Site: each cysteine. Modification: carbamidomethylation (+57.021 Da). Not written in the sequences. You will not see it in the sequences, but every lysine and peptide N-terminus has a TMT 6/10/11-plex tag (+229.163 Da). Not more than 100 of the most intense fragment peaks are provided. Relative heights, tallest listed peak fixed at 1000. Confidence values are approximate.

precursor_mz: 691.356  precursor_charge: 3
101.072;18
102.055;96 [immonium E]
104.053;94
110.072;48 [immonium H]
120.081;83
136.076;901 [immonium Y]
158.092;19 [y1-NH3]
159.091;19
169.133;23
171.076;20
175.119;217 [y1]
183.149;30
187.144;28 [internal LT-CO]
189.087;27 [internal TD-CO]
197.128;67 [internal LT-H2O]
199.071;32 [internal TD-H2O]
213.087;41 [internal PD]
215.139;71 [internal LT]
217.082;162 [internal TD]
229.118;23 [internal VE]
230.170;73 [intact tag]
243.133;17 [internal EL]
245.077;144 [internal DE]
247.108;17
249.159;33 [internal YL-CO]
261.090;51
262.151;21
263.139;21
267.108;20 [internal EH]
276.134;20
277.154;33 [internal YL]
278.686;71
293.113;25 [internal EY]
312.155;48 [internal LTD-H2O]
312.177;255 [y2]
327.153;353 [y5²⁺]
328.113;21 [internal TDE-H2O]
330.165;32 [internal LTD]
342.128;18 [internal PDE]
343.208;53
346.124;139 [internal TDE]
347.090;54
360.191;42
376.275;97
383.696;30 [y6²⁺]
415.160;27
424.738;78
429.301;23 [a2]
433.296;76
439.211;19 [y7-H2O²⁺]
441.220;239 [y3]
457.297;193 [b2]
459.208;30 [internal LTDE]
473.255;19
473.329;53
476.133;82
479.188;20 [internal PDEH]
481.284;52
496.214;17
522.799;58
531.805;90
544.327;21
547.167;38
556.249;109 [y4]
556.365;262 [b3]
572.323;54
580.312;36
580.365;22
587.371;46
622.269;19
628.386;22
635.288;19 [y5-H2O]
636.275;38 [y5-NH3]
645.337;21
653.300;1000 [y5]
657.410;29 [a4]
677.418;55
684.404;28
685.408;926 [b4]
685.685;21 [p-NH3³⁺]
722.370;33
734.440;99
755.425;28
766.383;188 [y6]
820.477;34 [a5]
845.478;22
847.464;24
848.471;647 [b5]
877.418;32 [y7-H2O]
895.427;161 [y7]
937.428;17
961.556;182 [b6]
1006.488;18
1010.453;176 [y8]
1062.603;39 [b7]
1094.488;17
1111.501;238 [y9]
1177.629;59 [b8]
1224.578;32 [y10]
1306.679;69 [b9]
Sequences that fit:
1. NLVEYLTDELPDEHR [99%]
Monoisotopic mass: 2071.0425 Da; Intensity explained: 80%; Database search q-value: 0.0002; Stretches of unproven order: N1-L2

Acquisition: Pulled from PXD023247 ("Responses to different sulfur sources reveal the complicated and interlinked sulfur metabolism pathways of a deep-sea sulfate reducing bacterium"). The biological source of the sample is Oceanidesulfovibrio marinus. Conditions of this sample: run type: fraction series; strain: CS1; material: cells. Digestion enzyme: trypsin. The instrument in this experiment was Q Exactive Plus; ions were fragmented by HCD.